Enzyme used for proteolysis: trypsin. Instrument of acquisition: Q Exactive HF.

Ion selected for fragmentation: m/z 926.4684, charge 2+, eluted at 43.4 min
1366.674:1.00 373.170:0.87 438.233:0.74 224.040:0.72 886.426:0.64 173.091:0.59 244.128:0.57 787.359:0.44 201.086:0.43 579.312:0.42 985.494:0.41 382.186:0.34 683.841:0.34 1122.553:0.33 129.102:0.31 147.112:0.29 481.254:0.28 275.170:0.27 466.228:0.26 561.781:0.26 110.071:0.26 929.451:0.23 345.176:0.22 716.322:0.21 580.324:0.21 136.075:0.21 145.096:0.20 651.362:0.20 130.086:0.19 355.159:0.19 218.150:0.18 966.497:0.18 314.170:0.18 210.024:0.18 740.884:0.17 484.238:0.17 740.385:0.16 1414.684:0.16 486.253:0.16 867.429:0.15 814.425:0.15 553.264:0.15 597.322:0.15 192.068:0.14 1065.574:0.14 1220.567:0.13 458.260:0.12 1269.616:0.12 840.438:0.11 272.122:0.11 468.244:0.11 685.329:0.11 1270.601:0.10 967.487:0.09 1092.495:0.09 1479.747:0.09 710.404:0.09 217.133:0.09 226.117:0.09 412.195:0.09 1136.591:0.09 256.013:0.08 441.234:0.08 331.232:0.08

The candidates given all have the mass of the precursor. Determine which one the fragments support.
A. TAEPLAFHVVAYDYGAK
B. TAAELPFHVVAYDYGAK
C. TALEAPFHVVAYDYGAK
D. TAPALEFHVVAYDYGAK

Best fit: B
Ion types: b and y; matched: 19 for A, 25 for B, 22 for C and 19 for D.

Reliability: very high, 99%
Ion assignments: 110.071 (immonium H) | 129.102 (y1-H2O) | 130.086 (y1-NH3) | 136.075 (immonium Y) | 145.096 (a2) | 147.112 (y1) | 173.091 (b2) | 201.086 (internal AE) | 218.150 (y2) | 226.117 (b3-H2O) | 244.128 (b3) | 272.122 (internal AAE) | 275.170 (y3) | 314.170 (internal AEL) | 345.176 (a4) | 355.159 (b4-H2O) | 373.170 (b4) | 382.186 (internal PFH) | 438.233 (y4) | 458.260 (a5) | 468.244 (b5-H2O) | 481.254 (internal PFHV) | 486.253 (b5) | 553.264 (y5) | 561.781 (y10^2) | 580.324 (internal PFHVV) | 651.362 (internal PFHVVA) | 683.841 (y12^2) | 716.322 (y6) | 740.385 (y13^2) | 740.884 (y13^2+i) | 787.359 (y7) | 867.429 (b8) | 886.426 (y8) | 966.497 (b9) | 967.487 (y9-H2O) | 985.494 (y9) | 1065.574 (b10) | 1122.553 (y10) | 1136.591 (b11) | 1269.616 (y11) | 1366.674 (y12) | 1414.684 (b13) | 1479.747 (y13)